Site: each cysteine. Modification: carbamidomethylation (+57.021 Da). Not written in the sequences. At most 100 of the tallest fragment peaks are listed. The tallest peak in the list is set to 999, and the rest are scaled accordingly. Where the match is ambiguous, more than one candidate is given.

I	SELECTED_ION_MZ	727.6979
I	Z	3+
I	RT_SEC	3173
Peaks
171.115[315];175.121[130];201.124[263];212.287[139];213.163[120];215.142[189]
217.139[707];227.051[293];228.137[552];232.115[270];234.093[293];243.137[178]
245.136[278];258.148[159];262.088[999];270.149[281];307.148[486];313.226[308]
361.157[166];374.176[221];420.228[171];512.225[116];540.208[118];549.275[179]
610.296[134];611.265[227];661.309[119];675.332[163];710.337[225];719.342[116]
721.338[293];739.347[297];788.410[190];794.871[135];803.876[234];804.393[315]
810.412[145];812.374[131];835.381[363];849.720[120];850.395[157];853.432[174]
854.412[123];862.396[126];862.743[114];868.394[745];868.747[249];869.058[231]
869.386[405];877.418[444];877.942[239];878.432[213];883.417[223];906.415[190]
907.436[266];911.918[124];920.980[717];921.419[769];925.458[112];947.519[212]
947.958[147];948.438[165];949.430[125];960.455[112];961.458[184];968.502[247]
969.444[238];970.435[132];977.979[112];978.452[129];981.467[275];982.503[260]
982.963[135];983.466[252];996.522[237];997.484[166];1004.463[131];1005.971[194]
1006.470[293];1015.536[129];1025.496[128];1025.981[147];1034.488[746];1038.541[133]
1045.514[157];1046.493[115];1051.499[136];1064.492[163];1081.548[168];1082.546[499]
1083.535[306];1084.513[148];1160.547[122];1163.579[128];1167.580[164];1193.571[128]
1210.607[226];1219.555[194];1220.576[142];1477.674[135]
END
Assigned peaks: 171.115 (b(2)), 228.137 (b(3)), 258.148 (y(2)-18), 739.347 (y(12)^2), 794.871 (y(13)-18^2), 803.876 (y(13)^2), 868.394 (y(14)-18^2), 877.418 (y(14)^2), 911.918 (y(15)-18^2), 1005.971 (y(17)^2), 1006.470 (y(17)^2 isotope), 1025.496 (y(18)-18^2), 1025.981 (y(18)-17^2), 1034.488 (y(18)^2), 1160.547 (y(9)), 1477.674 (y(12))
Possible peptides:
* IGGLSFETTDDSLREHFEK, probability 0.50
Precursor neutral mass: 2180.072 Da

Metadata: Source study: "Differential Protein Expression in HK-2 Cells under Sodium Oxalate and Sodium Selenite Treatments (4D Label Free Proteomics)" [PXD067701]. Species sampled: Homo sapiens. Conditions of this sample: strain: HK-2; material: cells; treatment: sodium oxalate. For digestion, trypsin was used. MS instrument: Q Exactive | fragmentation: HCD.